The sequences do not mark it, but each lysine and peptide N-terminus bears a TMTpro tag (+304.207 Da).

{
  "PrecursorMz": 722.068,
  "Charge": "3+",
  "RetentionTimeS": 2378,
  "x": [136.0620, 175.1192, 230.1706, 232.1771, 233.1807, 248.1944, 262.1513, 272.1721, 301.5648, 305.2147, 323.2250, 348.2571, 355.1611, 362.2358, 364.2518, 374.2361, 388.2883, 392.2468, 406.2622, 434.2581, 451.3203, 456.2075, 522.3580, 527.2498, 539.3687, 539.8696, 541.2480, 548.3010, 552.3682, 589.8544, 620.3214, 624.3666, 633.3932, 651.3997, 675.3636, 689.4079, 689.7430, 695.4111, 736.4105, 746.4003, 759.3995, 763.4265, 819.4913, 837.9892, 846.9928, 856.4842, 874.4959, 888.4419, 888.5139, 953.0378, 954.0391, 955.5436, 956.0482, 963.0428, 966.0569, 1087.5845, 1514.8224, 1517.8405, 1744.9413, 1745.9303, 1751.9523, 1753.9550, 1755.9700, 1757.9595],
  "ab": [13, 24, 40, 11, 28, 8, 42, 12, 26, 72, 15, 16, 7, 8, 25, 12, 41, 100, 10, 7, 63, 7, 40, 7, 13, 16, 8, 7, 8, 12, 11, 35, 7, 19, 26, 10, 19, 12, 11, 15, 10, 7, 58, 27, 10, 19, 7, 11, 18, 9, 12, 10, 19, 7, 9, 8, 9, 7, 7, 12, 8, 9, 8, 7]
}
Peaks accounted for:
| m/z | ion |
|---|---|
| 392.2468 | b1 |
| 305.2147 | tag ion |
| 451.3203 | y1 |
| 819.4913 | y5 |
| 522.3580 | y2 |
| 624.3666 | b7-98^2 |
| 837.9892 | y11-98^2 |
| 675.3636 | b4 |
| 364.2518 | a1 |
| 689.7430 | precursor-98^3 iso1 |
| 651.3997 | y3 |
| 888.5139 | y6-98 |
| 746.4003 | b5 |
| 589.8544 | b6^2 |
| 736.4105 | y8-18^2 |
| 689.4079 | precursor-98^3 |
| 355.1611 | PGEA internal |
| 633.3932 | y3-18 |
Sequence: SPGEAKS[Phospho]PAEAK - almost certain
Modified residues: phosphorylation on S7 | Chemical formula: C73[13C]21H158N17[15N]6O31P | Matched intensity: 48% | Backbone bonds with an ion: 8 of 11 | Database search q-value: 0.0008 | Protein match: Neurofilament heavy polypeptide (Nefh, P19246) | Protein's organism: Mus musculus | Observed mass: 2163.182 Da

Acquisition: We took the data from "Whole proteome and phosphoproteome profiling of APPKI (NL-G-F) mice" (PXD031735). The biological material was derived from Mus musculus. Brain proteome and phosphoproteome of APP knock-in (NL-G-F) mice were profiled with TMT labelling and compared with wild type controls to understand molecular changes in amyloid pathology. The sample: material: brain. enzyme=trypsin. The fragmentation method was HCD, and the measurements were made on Q Exactive HF.